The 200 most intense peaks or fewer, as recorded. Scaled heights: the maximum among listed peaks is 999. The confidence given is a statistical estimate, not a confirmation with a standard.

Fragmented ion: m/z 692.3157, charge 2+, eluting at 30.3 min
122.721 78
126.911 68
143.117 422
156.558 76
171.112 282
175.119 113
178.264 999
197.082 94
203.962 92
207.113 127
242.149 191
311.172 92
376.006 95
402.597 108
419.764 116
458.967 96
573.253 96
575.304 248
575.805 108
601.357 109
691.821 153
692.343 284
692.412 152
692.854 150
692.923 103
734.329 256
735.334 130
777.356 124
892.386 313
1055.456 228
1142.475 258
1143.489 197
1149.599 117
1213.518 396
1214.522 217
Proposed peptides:
  AVASYDSVEEGEK [probable]
Modified residues: none
Formula: C58H90N14O25
Calculated monoisotopic mass: 1382.6202 Da
Bond coverage: 5 of 12
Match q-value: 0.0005
Protein match: Peroxisomal multifunctional enzyme type 2 (HSD17B4, A0A2I3M2F6)
Location: 93-105
Order taken from the database: A1-V2, S7-K13
Interpreted peaks:
- a2+, 143.117
- b2+, 171.112
- b3+, 242.149
- b4-H2O+, 311.172
- y5-H2O+, 573.253
- y7+, 777.356
- y8+, 892.386
- y9+, 1055.456
- y10+, 1142.475
- y10+ iso1, 1143.489
- y11+, 1213.518
- y11+ iso1, 1214.522

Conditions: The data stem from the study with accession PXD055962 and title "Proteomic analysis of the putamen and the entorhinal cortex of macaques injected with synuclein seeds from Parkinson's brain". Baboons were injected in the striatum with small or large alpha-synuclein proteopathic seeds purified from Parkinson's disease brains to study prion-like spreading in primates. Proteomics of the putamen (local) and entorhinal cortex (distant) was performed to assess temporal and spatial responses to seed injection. Recorded for this sample: organism: Papio (baboon). Enzymatic digestion was performed using trypsin. For these measurements the instrument was Orbitrap Fusion Lumos and fragmentation was done by HCD.